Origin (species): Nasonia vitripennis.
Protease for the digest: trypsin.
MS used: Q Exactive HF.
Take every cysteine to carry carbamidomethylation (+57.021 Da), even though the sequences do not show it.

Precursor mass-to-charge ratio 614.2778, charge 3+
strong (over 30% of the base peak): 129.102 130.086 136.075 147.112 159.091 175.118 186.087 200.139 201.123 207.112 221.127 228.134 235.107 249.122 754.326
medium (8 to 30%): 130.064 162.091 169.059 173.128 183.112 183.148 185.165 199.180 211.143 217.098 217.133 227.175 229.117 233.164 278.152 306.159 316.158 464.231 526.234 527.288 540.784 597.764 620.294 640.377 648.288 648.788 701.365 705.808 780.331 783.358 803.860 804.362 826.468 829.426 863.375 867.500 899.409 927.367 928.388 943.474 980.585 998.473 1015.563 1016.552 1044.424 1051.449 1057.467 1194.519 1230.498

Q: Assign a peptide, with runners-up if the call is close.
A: FSVPSEHEETSFWMK
Confidence: near certain, 99%

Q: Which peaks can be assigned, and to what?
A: y1-H2O 129.10, y1-NH3 130.09, y1 147.11, imm. W 159.09, a2 207.11, b2-H2O 217.10, b2 235.11, y2 278.15, y3 464.23, y9²⁺ 597.76, y11²⁺ 705.81, y12²⁺ 754.33, y13²⁺ 803.86, y13²⁺+i 804.36, y8 1057.47, y9 1194.52

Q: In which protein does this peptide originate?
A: Alkaline phosphatase (100119466, A0A7M7G4P3), residues 24 to 38.

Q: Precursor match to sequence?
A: Calculation gives m/z 614.2785, hence an error of -1.2 ppm.